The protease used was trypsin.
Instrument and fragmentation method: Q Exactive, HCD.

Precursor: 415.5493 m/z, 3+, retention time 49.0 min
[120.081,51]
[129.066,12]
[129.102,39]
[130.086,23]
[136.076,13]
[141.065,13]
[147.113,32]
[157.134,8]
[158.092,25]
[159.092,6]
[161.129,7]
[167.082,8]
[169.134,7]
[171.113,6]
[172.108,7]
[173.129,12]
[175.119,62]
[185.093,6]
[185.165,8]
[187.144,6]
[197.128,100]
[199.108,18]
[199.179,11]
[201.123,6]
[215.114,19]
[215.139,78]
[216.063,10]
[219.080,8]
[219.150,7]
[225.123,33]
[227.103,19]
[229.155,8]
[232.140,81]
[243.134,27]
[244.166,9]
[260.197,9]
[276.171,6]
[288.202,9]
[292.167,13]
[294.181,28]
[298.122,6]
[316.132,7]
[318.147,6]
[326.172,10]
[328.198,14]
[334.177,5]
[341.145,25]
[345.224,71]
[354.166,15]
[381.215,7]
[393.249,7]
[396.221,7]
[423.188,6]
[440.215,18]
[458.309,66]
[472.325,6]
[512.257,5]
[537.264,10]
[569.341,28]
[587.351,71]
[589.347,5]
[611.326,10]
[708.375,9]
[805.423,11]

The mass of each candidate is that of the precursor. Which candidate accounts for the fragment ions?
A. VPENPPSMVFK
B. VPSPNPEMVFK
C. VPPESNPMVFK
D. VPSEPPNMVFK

Answer: A
Matched b and y ions by option: 10 for A, 5 for B, 4 for C and 4 for D.

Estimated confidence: very high, 99%
Fragment matches: 147.113 = y1 | 294.181 = y2 | 393.249 = y3 | 611.326 = y5 | 708.375 = y6 | 805.423 = y7 | 197.128 = b2 | 326.172 = b3 | 440.215 = b4 | 537.264 = b5 | 129.102 = y1-H2O | 130.086 = y1-NH3 | 276.171 = y2-H2O | 423.188 = b4-NH3 | 169.134 = a2 | 298.122 = internal PSM-H2O | 316.132 = internal PSM | 318.147 = internal SMV | 341.145 = internal PEN | 512.257 = internal PPSMV | 120.081 = immonium F